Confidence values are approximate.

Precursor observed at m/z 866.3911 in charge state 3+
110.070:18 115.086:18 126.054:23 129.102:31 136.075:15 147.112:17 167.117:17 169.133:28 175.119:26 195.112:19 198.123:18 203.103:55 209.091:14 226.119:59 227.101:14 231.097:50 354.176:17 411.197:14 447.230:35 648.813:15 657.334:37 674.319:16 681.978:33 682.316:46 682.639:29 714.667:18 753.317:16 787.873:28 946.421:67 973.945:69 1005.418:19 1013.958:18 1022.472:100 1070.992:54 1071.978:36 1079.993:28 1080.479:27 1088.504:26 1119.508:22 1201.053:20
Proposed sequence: TEEPPPPAARLC(cam)C(cam)LGGGC(cam)GGGGGGGQK
ID confidence: good, 90%
Alternatives: none
Chemical formula: C104H169N35O37S3
Calculated mass: 2596.1581 Da
Precursor mass error: -2.5 ppm
Order not fixed by the main ion series: T1-E2, P7-L14, G15-C18, G24-Q26
Peak labels: 1022.47 (y22(2+)), 973.95 (y21(2+)), 203.10 (a2), 1070.99 (y23(2+)), 231.10 (b2), 129.10 (y1-H2O), 787.87 (b14-H2O(2+)), 1119.51 (y24(2+)), 195.11 (y4(2+)), 1005.42 (y13), 1013.96 (y22-NH3(2+)), 147.11 (y1), 674.32 (y9)

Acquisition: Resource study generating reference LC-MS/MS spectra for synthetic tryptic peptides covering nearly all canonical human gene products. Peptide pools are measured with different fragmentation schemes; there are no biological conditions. Sample details: run type: standard. Acquired with HCD fragmentation. No biological sample was used; the peptides were synthesised.